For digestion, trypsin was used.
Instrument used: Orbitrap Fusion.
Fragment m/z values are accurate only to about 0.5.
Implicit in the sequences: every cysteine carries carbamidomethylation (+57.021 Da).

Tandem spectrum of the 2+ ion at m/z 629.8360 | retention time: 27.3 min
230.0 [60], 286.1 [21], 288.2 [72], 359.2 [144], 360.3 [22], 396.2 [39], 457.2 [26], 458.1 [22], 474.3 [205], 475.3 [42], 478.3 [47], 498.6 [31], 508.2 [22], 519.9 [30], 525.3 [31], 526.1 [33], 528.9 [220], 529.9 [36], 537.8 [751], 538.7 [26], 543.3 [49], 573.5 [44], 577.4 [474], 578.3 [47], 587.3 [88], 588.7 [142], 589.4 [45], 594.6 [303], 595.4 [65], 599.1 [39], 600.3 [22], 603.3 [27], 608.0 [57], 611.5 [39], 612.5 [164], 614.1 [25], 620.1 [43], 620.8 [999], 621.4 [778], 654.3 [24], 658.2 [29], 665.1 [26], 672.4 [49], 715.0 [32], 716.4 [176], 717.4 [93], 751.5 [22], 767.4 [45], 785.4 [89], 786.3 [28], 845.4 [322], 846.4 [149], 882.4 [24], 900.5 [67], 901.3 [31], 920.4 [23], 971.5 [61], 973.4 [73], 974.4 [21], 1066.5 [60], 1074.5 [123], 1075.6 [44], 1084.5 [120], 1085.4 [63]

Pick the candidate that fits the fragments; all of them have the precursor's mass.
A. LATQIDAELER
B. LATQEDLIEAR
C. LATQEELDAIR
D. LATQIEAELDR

(C)
Tally of matched b and y ions: 7 for A, 10 for B, 17 for C and 8 for D.

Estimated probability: 99%
Identified fragments: 288.2 y2 +IR | 359.2 y3 +A | 474.3 y4 +D | 587.3 y5 +L | 716.4 y6 +E | 845.4 y7 +E | 973.4 y8 +Q | 1074.5 y9 +T | 537.8 y9++ | 286.1 b3 +LAT | 543.3 b5 +QE | 672.4 b6 +E | 785.4 b7 +L | 900.5 b8 +D | 971.5 b9 +A | 1084.5 b10 +I | 457.2 y4-NH3 | 528.9 y9-H2O++ | 396.2 b4-H2O | 525.3 b5-H2O | 654.3 b6-H2O | 767.4 b7-H2O | 882.4 b8-H2O | 1066.5 b10-H2O | 620.8 parent-H2O++ | 360.3 y3 isotope | 475.3 y4 isotope | 717.4 y6 isotope | 786.3 b7 isotope | 846.4 y7 isotope | 901.3 b8 isotope | 974.4 y8 isotope | 1075.6 y9 isotope | 1085.4 b10 isotope